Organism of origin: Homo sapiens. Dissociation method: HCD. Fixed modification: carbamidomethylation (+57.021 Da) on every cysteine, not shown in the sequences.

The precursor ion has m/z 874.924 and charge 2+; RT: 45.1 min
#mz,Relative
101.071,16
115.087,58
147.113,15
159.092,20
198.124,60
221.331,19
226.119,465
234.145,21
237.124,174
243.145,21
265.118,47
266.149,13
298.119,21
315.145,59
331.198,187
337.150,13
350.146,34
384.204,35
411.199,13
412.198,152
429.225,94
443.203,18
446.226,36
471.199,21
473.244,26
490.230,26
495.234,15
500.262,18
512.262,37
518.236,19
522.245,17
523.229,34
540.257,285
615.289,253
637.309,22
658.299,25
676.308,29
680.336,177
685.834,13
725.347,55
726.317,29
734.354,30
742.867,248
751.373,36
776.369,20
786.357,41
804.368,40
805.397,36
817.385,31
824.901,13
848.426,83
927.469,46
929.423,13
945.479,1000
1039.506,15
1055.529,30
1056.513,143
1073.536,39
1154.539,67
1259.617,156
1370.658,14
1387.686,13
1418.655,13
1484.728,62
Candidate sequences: {"TYPQWQPPAPHDPSK": "99%"}
Modified residues: none; Molecular formula: C81H113N21O23; Calculated monoisotopic mass: 1747.8318 Da; Intensity explained: 87%; Bond coverage: 12 of 14; Taxon: Homo sapiens; Observed mass: 1747.833 Da; Residues the ladder does not order: T1-Y2, P10-H11
Identified fragments:
147.113 → y1
234.145 → y2
331.198 → y3
446.226 → y4
680.336 → y6
751.373 → y7
848.426 → y8
945.479 → y9
473.244 → y9^2+
1073.536 → y10
1259.617 → y11
1387.686 → y12
1484.728 → y13
742.867 → y13^2+
265.118 → b2
490.230 → b4
676.308 → b5
804.368 → b6
1418.655 → b12
734.354 → y7-17
927.469 → y9-18
1055.529 → y10-18
1056.513 → y10-17
1370.658 → y12-17
685.834 → y12-17^2+
658.299 → b5-18
786.357 → b6-18
237.124 → a2
776.369 → a6
198.124 → internal PQ-28
226.119 → internal PQ
266.149 → internal PPA
315.145 → internal QW
350.146 → internal PHD
412.198 → internal PQW
443.203 → internal QWQ
500.262 → internal PPAPH
518.236 → internal PAPHD
540.257 → internal PQWQ
615.289 → internal PPAPHD
637.309 → internal PQWQP
101.071 → Imm-Q
159.092 → Imm-W